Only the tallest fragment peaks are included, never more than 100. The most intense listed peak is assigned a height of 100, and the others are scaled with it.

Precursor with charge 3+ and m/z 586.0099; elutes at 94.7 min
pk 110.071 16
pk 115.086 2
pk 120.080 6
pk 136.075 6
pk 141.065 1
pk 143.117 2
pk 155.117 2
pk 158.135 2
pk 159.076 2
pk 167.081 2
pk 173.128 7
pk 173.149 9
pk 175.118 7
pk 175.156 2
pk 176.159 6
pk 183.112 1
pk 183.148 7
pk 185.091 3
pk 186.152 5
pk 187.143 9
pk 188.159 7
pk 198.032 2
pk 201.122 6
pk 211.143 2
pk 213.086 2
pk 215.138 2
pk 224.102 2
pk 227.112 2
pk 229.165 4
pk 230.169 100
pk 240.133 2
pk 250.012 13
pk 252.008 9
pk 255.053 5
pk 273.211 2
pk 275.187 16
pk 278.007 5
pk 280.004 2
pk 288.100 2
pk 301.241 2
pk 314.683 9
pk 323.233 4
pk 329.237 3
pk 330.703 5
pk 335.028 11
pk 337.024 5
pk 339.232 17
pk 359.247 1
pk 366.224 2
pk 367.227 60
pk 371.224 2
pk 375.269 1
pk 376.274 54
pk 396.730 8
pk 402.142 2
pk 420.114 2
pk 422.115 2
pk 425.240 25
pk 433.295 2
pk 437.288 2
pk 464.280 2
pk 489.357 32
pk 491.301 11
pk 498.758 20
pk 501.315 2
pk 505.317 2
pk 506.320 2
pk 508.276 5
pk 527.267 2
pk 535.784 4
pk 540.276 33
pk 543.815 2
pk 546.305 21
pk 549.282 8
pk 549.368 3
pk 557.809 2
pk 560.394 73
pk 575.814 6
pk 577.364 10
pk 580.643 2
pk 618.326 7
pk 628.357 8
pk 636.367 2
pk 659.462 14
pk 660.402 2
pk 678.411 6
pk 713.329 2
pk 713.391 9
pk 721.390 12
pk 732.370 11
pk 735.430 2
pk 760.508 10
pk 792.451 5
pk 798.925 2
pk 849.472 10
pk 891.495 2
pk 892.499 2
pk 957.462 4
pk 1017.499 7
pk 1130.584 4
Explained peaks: y1 +K[TMT6plex] = 376.27, y2 +L = 489.36, y3 +A = 560.39, y4 +V = 659.46, y5 +T = 760.51, b1 +[TMT6plex]-H = 367.23, b2 +P = 464.28, b3 +L = 577.36, b4 +T = 678.41, b5 +G = 735.43, b6 +G = 792.45, b6²⁺ = 396.73, b7 +G = 849.47, b7²⁺ = 425.24, b8²⁺ +M[Oxidation] = 498.76, b9²⁺ +T = 549.28, y1-NH3 = 359.25, b4-H2O = 660.40, b4-H2O²⁺ = 330.70, b9-H2O²⁺ = 540.28, a1 = 339.23, a3 = 549.37, int. TG-H2O = 141.07, int. TG = 159.08, int. TV-CO = 173.13, int. TV-H2O = 183.11, int. PL-CO = 183.15, int. LT-CO = 187.14, int. TV = 201.12, int. PL = 211.14, int. LT = 215.14, immonium H = 110.07, tag ion = 230.17
Best hit: [TMT6plex]-HPLTGGGM[Oxidation]TVALK[TMT6plex]
Est. probability: 0.99
Molecular formula: C72[13C]8H136N18[15N]2O21S; Error: -2.3 ppm; Cleavages seen: 12 of 12; Residues whose order the peaks leave open: none
Likely also present: [TMT6plex]-VSSDNVADLHDK[TMT6plex] [z=3] - y2 = 491.30, b4 = 618.33, y3 = 628.36, b5 = 732.37, b8 = 1017.50, b9 = 1130.58

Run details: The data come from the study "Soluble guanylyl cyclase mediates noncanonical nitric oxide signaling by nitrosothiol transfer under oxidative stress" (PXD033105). Species listed for the study: Mus musculus and Rattus norvegicus. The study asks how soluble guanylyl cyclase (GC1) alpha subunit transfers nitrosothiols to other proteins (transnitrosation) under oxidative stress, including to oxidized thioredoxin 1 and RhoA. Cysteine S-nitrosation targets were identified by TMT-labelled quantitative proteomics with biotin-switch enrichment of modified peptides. Proteins were proteolysed with trypsin. The instrument was Q Exactive HF.